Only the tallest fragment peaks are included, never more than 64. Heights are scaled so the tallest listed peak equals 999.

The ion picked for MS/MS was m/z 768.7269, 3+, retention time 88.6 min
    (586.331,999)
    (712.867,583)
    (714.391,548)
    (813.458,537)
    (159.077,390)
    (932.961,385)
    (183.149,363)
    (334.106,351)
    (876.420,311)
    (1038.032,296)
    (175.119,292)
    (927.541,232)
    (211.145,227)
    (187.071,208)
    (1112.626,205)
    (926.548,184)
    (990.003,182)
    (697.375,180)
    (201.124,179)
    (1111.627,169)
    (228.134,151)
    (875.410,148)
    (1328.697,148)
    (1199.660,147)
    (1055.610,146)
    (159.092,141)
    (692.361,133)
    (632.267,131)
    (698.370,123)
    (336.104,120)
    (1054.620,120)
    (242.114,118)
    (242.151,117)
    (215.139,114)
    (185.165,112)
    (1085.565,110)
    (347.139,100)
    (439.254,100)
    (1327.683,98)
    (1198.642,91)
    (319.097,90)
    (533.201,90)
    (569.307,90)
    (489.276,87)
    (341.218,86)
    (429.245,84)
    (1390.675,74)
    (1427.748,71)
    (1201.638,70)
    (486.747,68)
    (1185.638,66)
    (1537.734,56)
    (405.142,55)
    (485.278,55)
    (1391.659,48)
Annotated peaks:
159.077 b2
175.119 y1
486.747 y8^2+
692.361 y18^3+
876.420 y15^2+
932.961 b18^2+
1038.032 y18^2+
1085.565 y9
1390.675 y12
1537.734 y13
Proposed peptides:
#1 SAAPLLDVFSSMLKDTTSQHR	0.90
PTMs: none
Elemental formula: C99H162N28O33S
Intensity explained: 20%
Backbone bonds with an ion: 9 of 20
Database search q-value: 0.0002
Protein: Death-inducer obliterator 1 (Dido1, Q8C9B9)

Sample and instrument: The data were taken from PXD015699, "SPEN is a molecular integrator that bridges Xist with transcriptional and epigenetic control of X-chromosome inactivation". The sample was sourced from Mus musculus. Experimental condition: material: nuclear extract; extract: GFP-trap immunoprecipitate. The proteins were cleaved with trypsin. Mass spectrometer Q Exactive HF-X, fragmentation HCD.